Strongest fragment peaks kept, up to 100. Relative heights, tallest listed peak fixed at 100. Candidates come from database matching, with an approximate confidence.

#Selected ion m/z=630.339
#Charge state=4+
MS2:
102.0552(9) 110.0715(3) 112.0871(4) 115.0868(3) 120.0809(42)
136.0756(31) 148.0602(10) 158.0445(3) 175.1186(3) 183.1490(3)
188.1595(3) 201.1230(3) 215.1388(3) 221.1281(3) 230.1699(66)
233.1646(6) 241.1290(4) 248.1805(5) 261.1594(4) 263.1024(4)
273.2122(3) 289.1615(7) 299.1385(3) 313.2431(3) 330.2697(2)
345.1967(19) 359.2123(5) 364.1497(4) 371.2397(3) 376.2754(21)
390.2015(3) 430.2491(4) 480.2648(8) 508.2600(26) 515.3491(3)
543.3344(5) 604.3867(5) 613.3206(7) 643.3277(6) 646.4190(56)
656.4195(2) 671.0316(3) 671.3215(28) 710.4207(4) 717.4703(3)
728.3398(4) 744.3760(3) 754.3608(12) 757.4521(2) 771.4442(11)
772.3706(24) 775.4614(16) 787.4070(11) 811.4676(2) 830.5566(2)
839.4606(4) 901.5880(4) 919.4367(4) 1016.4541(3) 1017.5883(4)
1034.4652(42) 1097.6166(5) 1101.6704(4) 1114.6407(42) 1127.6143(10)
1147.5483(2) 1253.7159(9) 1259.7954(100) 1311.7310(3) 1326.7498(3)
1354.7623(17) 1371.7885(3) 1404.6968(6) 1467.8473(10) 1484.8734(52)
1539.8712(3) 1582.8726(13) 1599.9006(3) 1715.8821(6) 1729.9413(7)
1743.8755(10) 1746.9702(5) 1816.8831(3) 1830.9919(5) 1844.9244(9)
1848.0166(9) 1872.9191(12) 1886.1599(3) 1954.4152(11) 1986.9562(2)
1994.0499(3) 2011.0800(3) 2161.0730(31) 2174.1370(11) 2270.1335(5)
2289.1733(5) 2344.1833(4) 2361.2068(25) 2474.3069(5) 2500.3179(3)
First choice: (tmt)-DYYTFDLTRPLEENRK(tmt), confident
Modified residues: a TMT 6/10/11-plex tag on the N-terminus and a TMT 6/10/11-plex tag on K16
Formula: C108[13C]8H178N26[15N]2O34
Theoretical neutral mass: 2517.3269 Da
Matched intensity: 65%
Bonds covered: 13 of 15
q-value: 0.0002
Organism: Staphylococcus aureus
Assigned peaks:
230.1699 intact tag
646.4190 y3
1484.8734 y10
120.0809 imm F
1114.6407 y7
1034.4652 b6
136.0756 imm Y
671.3215 b3
508.2600 b2
772.3706 b4
376.2754 y1
345.1967 b1
1354.7623 y9-NH3
775.4614 y4
1582.8726 y11-NH3
1872.9191 b13
754.3608 b4-H2O
2174.1370 y15
1467.8473 y10-NH3
1743.8755 b12
102.0552 imm E
1253.7159 y8-NH3
1844.9244 a13
1848.0166 y13
480.2648 a2
1729.9413 y12-NH3
643.3277 a3
1404.6968 b9
1715.8821 a12
1746.9702 y12
1097.6166 y7-NH3
1830.9919 y13-NH3
263.1024 FD internal
112.0871 imm R-NH3
919.4367 b5
1017.5883 y6
364.1497 TFD internal
1599.9006 y11
2011.0800 y14
744.3760 a4
215.1388 LT internal
671.0316 y14³⁺
371.2397 LTR internal
515.3491 y2-NH3
1016.4541 b6-H2O
1994.0499 y14-NH3
1371.7885 y9
757.4521 y4-H2O
1986.9562 b14
1147.5483 b7

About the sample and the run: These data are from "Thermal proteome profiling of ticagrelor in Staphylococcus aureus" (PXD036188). Sample from Staphylococcus aureus. The protease here was trypsin. Acquired on Q Exactive.